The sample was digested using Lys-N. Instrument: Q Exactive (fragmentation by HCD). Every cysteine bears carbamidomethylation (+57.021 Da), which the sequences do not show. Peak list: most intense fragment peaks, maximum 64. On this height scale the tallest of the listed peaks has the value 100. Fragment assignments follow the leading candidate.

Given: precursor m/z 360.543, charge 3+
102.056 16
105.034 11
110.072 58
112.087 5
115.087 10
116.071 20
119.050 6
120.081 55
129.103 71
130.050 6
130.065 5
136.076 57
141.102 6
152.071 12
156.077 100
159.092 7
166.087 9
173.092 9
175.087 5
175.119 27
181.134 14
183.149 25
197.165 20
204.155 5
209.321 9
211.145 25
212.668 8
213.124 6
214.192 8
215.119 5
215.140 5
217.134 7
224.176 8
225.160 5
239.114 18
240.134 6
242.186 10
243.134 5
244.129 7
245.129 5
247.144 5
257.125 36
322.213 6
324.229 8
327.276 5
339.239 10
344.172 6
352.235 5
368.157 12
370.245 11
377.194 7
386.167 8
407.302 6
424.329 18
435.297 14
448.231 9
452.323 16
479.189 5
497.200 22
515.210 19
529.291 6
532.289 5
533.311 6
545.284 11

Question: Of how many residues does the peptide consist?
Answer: 9 residues in total.

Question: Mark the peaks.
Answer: y1 +H at 156.08; y2 +T at 257.13; y3 +E at 386.17; y4 +E at 515.21; b2 +KI at 242.19; b3 +P at 339.24; b4 +I at 452.32; y2-18 at 239.11; y3-18 at 368.16; y4-18 at 497.20; b2-18 at 224.18; b2-17 at 225.16; b3-17 at 322.21; b4-17 at 435.30; a2 at 214.19; a4 at 424.33; int(IPI) at 324.23; immonium E at 102.06; immonium H at 110.07

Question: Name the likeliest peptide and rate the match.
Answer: KIPIIEETH
Estimated confidence: 99%
Competing matches: none close